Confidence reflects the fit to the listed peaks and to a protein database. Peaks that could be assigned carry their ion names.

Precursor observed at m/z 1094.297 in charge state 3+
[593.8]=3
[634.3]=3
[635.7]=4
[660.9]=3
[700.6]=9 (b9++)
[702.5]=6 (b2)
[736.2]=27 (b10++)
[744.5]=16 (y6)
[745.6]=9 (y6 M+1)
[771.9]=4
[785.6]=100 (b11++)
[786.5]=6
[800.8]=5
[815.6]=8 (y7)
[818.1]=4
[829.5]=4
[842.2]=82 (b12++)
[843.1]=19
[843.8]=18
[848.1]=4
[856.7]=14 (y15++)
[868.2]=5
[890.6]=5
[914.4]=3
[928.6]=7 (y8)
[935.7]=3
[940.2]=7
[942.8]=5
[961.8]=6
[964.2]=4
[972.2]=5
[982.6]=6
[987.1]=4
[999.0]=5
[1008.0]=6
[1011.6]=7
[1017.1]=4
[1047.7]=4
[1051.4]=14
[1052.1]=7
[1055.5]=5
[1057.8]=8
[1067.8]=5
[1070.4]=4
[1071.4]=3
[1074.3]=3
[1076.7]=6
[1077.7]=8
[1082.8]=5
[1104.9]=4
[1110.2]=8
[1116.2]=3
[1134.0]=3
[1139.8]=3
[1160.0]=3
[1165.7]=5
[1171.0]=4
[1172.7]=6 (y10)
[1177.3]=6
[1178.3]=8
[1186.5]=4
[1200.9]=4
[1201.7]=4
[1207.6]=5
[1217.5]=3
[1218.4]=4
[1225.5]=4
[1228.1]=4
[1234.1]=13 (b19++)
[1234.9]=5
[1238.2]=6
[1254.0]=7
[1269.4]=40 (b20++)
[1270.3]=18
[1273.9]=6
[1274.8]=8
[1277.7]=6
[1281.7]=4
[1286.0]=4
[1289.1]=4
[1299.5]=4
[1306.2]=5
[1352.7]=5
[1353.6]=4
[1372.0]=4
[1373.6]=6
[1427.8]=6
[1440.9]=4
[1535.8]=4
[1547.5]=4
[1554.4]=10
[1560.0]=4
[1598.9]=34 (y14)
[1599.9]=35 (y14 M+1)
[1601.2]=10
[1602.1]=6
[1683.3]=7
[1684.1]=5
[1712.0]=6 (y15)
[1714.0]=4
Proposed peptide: (+229.16)-K(+229.16)DPALLSSEAVLPDLTDELAPVFLLR, almost certain, 99%
Modifications: a TMT 6/10/11-plex tag on the N-terminus and a TMT 6/10/11-plex tag on K1
Theoretical neutral mass: 3279.8736 Da
Cleavages seen: 9 of 25
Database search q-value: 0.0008
Precursor neutral mass: 3279.869 Da

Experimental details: Biological source: Homo sapiens. Proximity-labeling proteomics compared the interaction partners of the closely related G protein subunits Gαi1 and Gαi2 to explain why Gαi1 engages targets such as PDZ-RhoGEF more strongly. Labeled proteins were digested on bead, multiplexed with TMT 11-plex and fractionated, so each run mixes all conditions. Digestion was done with trypsin. The instrument in this experiment was Orbitrap Fusion; ions were fragmented by CID. Fragment m/z values are accurate only to about 0.5.